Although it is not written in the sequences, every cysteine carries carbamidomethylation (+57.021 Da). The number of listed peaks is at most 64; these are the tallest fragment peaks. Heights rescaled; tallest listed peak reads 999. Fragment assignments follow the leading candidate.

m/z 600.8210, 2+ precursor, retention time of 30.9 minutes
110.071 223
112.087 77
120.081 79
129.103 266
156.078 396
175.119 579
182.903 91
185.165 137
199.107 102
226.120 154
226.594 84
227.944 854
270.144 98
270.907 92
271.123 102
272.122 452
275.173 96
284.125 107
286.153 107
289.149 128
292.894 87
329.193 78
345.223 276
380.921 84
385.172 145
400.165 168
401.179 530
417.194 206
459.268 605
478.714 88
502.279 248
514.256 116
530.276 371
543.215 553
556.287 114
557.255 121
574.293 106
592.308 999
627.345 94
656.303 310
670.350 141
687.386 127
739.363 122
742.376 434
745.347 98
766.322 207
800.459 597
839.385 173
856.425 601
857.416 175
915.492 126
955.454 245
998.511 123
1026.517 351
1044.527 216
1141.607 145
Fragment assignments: imm R-NH3 at 112.087 | y1 at 175.119 | b2 at 286.153 | y3 at 345.223 | b3 at 401.179 | y4 at 459.268 | b4 at 514.256 | y5 at 574.293 | prec-NH3++ at 592.308 | b5 at 627.345 | y6-NH3 at 670.350 | y6 at 687.386 | b6 at 742.376 | y7 at 800.459 | b7-NH3 at 839.385 | b7 at 856.425 | y8 at 915.492 | b9 at 1026.517 | y9 at 1044.527
Top candidate: REDLLN[+0.9840]NVAR (good)
Modified residues: deamidation on N6
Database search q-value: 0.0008
Source protein: 4-aminobutyrate aminotransferase, mitochondrial (Abat, P61922)
Residues: 401-410
Order not fixed by the main ion series: V8-A9

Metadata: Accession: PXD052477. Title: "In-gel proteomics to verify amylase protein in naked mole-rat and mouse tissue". Organisms in this study: Mus musculus and Heterocephalus glaber. Experimental condition: extract: in-gel tryptic digest. The protease here was trypsin. Precursors were fragmented using HCD; instrument: Orbitrap Exploris 480.